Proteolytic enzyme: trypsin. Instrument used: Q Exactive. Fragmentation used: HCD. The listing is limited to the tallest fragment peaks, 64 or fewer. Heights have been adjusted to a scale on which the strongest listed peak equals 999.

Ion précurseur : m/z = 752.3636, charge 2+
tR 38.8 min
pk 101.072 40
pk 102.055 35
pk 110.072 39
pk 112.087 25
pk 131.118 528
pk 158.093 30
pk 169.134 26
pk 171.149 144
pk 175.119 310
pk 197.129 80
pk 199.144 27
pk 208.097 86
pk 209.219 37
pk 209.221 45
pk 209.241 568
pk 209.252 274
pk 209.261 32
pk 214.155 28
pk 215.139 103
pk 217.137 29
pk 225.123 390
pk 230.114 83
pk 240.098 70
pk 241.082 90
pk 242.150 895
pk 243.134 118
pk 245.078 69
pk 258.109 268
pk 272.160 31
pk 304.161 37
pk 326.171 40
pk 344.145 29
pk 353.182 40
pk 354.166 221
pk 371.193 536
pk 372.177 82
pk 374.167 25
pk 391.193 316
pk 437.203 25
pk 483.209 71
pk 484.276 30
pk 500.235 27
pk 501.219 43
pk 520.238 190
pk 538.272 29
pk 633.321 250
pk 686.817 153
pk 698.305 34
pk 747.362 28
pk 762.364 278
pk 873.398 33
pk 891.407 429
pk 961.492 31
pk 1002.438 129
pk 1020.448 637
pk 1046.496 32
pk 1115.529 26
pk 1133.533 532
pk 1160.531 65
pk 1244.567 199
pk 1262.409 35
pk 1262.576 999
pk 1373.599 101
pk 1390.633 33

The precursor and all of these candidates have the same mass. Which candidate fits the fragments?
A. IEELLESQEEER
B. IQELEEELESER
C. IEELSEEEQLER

Choice B, IQELEEELESER.

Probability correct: 99%
Annotated peaks: {"1262.58": "y10", "242.15": "b2", "1020.45": "y8", "371.19": "b3", "1133.53": "y9", "891.41": "y7", "225.12": "b2-NH3", "391.19": "y3", "175.12": "y1", "762.36": "y6", "258.11": "int(QE)", "633.32": "y5", "354.17": "b3-NH3", "1244.57": "y10-H2O", "520.24": "y4", "686.82": "y11-H2O 2+", "1002.44": "y8-H2O", "243.13": "int(EL)", "215.14": "int(EL-CO)", "1373.60": "y11-NH3", "230.11": "int(QE-CO)", "372.18": "int(ELE)", "240.10": "int(QE-H2O)", "501.22": "int(ELEE)", "353.18": "b3-H2O", "101.07": "Q immonium", "304.16": "y2", "102.06": "E immonium", "873.40": "y7-H2O", "1390.63": "y11", "158.09": "y1-NH3", "484.28": "b4", "214.16": "a2", "500.24": "int(QELE)", "1115.53": "y9-H2O", "437.20": "y7-H2O 2+", "374.17": "y3-NH3", "112.09": "R-NH3 immonium"}